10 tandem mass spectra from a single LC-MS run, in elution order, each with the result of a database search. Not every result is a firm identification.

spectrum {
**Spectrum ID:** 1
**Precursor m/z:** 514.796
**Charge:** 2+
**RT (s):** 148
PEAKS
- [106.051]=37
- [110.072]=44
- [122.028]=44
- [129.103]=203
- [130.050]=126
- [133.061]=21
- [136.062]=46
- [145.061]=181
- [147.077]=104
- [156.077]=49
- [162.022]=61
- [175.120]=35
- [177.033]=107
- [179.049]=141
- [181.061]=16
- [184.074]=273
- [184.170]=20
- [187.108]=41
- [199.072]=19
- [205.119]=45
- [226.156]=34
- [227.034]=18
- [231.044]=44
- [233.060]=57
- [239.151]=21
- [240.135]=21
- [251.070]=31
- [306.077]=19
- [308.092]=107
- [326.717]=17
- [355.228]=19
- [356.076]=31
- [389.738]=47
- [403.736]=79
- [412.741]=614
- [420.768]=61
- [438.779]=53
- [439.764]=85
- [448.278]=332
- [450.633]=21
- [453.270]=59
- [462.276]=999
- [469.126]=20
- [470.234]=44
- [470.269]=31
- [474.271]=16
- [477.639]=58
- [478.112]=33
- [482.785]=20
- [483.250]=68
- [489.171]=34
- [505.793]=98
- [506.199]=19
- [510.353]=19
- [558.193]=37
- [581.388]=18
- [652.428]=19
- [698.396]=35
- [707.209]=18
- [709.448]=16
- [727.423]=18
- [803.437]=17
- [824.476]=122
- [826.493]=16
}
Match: PKRKAAGDVS
Reliability: 98%
Elemental formula: C43H77N15O14; Monoisotopic mass: 1027.5774 Da; Observed mass: 1027.577 Da; Order not shown by the fragments: P1-K2, R3-K4
Labelled peaks: 106.051 is y1+, 187.108 is y2-H2O+, 205.119 is y2+, 226.156 is b2+, 326.717 is b6++, 355.228 is b7++, 403.736 is b8-H2O++, 412.741 is b8++, 453.270 is b9-H2O++, 462.276 is b9++, 505.793 is p-H2O++, 510.353 is b4+, 581.388 is b5+, 652.428 is b6+, 709.448 is b7+, 803.437 is y8+, 824.476 is b8+

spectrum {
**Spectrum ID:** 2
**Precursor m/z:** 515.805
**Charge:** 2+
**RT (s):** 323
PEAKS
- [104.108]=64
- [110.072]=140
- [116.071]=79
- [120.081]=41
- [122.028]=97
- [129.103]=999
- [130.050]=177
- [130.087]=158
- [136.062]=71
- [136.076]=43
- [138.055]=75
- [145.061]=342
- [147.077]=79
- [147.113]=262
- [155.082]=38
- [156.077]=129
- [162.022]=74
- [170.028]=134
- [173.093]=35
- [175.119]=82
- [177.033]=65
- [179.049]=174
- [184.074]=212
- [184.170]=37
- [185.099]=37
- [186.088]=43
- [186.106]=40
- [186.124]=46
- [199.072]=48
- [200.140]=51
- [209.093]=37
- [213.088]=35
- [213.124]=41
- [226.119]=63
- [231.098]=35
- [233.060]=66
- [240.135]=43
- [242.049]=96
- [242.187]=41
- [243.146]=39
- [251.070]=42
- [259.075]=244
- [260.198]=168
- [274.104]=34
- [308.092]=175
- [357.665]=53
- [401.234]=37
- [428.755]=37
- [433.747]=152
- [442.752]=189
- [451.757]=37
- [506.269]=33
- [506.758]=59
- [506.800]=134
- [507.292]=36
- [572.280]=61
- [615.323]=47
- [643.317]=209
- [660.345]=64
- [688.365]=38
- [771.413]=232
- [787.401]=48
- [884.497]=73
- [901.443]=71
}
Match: RSGEAAAKLK
Reliability: 90%
Elemental formula: C43H79N15O14; Monoisotopic mass: 1029.5931 Da; Observed mass: 1029.595 Da; Order not shown by the fragments: R1-A6
Labelled peaks: 129.103 is y1-H2O+, 130.087 is y1-NH3+, 147.113 is y1+, 242.187 is y2-H2O+, 260.198 is y2+, 274.104 is int(SGE), 433.747 is b9-H2O++, 442.752 is b9++, 506.800 is p-H2O++, 507.292 is p-NH3++, 572.280 is b6+, 615.323 is a7+, 643.317 is b7+, 771.413 is b8+, 884.497 is b9+

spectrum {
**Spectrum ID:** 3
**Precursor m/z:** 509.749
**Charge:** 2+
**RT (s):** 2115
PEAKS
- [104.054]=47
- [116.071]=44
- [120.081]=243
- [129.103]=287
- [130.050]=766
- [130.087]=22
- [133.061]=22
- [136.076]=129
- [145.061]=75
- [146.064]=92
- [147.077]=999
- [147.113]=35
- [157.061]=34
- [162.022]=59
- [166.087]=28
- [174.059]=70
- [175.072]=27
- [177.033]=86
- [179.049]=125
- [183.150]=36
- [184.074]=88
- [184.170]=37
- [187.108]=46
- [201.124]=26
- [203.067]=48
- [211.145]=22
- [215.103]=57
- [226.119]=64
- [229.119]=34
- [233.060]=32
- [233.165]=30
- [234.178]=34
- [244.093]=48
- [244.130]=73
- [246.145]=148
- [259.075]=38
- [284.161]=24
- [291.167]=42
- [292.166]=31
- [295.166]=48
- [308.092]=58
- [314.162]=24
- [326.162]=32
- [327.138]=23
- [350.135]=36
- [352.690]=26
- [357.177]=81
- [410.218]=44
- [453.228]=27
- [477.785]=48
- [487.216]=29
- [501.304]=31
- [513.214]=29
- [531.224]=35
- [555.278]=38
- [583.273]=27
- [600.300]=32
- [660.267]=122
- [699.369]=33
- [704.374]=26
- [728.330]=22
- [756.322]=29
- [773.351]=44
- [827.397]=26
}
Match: [Acetyl]-MDKNELVQ
Reliability: 90%
Elemental formula: C42H71N11O16S; Monoisotopic mass: 1017.4801 Da; Observed mass: 1017.483 Da; Order not shown by the fragments: D2-N4
Labelled peaks: 104.054 is M immonium, 130.050 is y1-NH3+, 146.064 is a1+, 147.077 is y1+, 174.059 is b1+, 229.119 is y2-NH3+, 244.093 is int(NE), 244.130 is int(DK), 246.145 is y2+, 357.177 is int(NEL), 487.216 is int(DKNE), 513.214 is b4-H2O+, 531.224 is b4+, 660.267 is b5+, 756.322 is b6-NH3+, 773.351 is b6+

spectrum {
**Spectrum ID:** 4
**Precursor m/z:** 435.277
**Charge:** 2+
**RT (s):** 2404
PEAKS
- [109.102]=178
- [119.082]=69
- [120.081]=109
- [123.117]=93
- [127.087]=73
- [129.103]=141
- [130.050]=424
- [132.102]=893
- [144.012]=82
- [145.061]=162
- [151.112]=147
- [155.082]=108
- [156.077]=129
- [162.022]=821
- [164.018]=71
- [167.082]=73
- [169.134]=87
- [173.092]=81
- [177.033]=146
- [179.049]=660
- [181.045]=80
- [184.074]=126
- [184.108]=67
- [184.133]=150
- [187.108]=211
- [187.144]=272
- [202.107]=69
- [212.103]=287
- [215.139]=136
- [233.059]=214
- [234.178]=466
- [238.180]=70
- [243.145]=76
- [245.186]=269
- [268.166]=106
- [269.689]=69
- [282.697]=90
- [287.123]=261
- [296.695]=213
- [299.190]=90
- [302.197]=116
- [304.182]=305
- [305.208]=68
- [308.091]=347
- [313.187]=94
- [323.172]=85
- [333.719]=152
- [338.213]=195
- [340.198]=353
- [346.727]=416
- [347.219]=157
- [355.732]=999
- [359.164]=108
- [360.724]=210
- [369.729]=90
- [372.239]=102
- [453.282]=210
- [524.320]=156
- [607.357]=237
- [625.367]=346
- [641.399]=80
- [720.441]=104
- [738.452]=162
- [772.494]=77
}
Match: PNKIATII
Reliability: 95%
Elemental formula: C40H72N10O11; Monoisotopic mass: 868.5382 Da; Observed mass: 868.539 Da; Order not shown by the fragments: none
Labelled peaks: 132.102 is y1+, 184.108 is a2+, 212.103 is b2+, 245.186 is y2+, 304.182 is b6-H2O++, 313.187 is b6++, 323.172 is b3-NH3+, 340.198 is b3+, 360.724 is b7-H2O++, 369.729 is b7++, 453.282 is b4+, 524.320 is b5+, 607.357 is b6-H2O+, 625.367 is b6+, 720.441 is b7-H2O+, 738.452 is b7+, 772.494 is y7+

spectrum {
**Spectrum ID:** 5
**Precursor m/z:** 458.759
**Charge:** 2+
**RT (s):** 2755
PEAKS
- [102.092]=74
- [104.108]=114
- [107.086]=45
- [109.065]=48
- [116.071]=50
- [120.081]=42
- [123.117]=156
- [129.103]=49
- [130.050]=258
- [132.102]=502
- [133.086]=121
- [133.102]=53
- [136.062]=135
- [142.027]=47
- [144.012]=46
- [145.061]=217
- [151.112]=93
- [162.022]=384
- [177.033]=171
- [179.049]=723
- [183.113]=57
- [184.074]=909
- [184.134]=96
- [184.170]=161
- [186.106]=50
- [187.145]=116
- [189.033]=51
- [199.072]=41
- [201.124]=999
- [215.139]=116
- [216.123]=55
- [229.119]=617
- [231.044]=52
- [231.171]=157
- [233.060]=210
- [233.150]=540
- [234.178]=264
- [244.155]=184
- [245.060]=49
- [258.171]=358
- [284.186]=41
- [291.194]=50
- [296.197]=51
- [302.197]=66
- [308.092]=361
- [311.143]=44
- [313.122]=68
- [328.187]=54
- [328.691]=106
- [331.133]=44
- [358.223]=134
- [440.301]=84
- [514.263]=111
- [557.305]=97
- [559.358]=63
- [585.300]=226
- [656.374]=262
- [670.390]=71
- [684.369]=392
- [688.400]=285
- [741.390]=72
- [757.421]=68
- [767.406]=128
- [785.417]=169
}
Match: DLERAVTL
Reliability: 95%
Elemental formula: C39H69N11O14; Monoisotopic mass: 915.5025 Da; Observed mass: 915.503 Da; Order not shown by the fragments: D1-L2
Labelled peaks: 132.102 is y1+, 201.124 is a2+, 215.139 is y2-H2O+, 229.119 is b2+, 233.150 is y2+, 514.263 is b4+, 557.305 is a5+, 559.358 is y5+, 585.300 is b5+, 656.374 is a6+, 670.390 is y6-H2O+, 684.369 is b6+, 688.400 is y6+, 757.421 is a7+, 767.406 is b7-H2O+, 785.417 is b7+

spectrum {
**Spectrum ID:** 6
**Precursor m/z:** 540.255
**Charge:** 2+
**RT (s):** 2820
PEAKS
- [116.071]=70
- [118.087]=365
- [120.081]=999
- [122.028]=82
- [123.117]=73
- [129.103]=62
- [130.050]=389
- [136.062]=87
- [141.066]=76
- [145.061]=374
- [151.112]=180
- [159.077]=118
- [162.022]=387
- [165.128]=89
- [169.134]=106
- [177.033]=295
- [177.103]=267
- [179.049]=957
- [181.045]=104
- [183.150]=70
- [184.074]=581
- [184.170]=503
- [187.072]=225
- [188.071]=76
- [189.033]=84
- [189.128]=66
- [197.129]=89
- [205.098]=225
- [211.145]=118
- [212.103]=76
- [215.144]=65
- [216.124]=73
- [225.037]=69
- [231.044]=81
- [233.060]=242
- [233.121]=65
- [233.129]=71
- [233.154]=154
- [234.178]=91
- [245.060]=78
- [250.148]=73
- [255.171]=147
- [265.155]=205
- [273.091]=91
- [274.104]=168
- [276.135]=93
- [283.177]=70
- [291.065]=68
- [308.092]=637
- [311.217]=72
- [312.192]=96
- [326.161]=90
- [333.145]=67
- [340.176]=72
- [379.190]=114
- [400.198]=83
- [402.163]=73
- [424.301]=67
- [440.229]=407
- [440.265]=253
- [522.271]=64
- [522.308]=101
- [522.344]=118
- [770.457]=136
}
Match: GESGEQVAGFV
Reliability: 35%
Also possible: none of these [65%]
Observed mass: 1078.495 Da
Labelled peaks: 118.087 is y1+, 120.081 is F immonium, 159.077 is a2+, 187.072 is b2+, 265.155 is y2+, 274.104 is b3+

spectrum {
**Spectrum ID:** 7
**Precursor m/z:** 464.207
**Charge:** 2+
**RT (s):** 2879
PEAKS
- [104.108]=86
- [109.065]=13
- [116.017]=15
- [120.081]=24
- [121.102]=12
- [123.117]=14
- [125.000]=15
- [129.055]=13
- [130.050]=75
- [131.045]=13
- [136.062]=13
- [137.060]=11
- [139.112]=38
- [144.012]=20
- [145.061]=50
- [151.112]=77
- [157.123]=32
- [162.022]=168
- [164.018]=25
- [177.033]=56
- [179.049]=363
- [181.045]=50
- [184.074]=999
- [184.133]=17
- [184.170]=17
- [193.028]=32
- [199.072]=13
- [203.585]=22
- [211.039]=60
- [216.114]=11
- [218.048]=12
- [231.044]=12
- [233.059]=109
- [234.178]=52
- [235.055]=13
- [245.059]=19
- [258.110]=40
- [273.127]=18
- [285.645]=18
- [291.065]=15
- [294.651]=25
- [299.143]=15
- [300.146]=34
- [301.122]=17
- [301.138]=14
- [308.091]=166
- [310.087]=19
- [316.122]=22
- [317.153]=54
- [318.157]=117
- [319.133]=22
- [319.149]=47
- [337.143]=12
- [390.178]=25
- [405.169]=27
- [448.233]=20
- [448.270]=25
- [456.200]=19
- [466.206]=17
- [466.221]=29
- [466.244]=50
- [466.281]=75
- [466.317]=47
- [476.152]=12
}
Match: unidentified
Observed mass: 926.399 Da

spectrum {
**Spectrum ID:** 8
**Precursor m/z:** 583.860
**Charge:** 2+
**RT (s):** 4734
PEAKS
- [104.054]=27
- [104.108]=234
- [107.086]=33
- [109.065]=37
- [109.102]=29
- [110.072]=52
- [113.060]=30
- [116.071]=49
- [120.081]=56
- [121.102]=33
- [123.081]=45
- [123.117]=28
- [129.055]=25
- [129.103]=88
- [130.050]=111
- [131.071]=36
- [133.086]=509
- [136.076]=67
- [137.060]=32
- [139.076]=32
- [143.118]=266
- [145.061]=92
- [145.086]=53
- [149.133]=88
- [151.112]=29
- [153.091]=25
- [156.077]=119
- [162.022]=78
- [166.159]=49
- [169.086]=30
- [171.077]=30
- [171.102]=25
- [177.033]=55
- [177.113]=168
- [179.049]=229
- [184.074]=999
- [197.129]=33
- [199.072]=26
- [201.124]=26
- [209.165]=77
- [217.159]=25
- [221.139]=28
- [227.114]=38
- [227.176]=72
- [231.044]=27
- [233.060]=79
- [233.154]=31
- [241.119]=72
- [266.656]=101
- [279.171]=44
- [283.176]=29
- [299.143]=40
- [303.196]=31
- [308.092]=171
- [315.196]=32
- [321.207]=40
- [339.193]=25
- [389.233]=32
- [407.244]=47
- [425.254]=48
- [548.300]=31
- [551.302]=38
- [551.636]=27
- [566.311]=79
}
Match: none found
Observed mass: 1165.705 Da

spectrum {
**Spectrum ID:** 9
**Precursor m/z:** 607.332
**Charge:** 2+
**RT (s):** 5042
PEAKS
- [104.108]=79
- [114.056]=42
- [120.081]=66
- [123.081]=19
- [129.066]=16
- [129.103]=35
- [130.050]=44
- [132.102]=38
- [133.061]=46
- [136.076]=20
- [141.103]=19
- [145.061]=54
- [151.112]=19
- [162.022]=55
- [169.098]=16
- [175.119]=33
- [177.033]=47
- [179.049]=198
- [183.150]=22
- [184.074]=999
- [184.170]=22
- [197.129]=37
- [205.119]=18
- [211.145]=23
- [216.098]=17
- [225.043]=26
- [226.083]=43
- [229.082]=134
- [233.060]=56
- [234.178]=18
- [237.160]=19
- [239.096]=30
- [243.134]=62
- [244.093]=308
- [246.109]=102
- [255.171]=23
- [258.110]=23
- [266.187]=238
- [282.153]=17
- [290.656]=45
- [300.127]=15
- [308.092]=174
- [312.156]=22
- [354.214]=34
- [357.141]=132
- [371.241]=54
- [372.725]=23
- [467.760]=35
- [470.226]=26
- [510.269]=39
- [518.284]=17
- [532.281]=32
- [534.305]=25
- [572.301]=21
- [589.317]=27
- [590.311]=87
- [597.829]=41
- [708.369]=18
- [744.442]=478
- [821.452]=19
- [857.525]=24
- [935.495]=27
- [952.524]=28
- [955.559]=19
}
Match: [Acetyl]-ADQIPLYPVR
Reliability: 98%
Elemental formula: C56H88N14O16; Monoisotopic mass: 1212.6503 Da; Observed mass: 1212.649 Da; Order not shown by the fragments: P5-L6, P8-V9
Labelled peaks: 114.056 is b1+, 136.076 is Y immonium, 175.119 is y1+, 229.082 is b2+, 354.214 is y3-NH3+, 357.141 is b3+, 371.241 is y3+, 372.725 is y6++, 470.226 is b4+, 534.305 is y4+, 744.442 is y6+, 857.525 is y7+

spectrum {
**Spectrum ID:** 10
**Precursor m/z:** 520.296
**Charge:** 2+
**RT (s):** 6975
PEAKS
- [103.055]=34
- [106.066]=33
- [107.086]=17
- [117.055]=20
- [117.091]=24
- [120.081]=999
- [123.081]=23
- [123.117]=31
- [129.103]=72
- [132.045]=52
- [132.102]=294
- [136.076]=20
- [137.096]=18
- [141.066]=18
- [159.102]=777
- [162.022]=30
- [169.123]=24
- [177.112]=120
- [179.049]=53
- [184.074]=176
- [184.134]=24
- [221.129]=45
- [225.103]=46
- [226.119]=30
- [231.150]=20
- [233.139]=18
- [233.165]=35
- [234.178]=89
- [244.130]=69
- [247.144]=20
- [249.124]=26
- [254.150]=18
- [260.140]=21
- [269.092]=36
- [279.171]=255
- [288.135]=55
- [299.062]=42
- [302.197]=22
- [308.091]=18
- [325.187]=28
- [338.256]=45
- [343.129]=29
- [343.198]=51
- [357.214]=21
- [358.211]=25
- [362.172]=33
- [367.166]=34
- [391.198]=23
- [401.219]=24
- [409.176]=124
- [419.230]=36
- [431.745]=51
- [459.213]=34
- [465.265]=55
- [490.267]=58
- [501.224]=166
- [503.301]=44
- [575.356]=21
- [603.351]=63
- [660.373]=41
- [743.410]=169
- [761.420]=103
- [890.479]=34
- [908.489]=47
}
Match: KDVFLGTFL
Reliability: 98%
Elemental formula: C51H78N10O13; Monoisotopic mass: 1038.5750 Da; Observed mass: 1038.577 Da; Order not shown by the fragments: K1-D2
Labelled peaks: 120.081 is F immonium, 132.102 is y1+, 221.129 is int(TF-CO), 226.119 is b2-H2O+, 244.130 is b2+, 247.144 is int(VF), 249.124 is int(TF), 279.171 is y2+, 325.187 is b3-H2O+, 343.198 is b3+, 362.172 is int(DVF), 419.230 is y4-H2O+, 490.267 is b4+, 575.356 is a5+, 603.351 is b5+, 660.373 is b6+, 743.410 is b7-H2O+, 761.420 is b7+, 890.479 is b8-H2O+, 908.489 is b8+

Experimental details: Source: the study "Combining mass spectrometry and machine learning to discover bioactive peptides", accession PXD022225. The sample is from Mus musculus. The sample: material: liver; strain: C57BL/KS; genotype: Lepr db/+; health: lean control; time: age 15 weeks. The peptides under study were measured in the absence of a protease digestion step. Fragmented using HCD.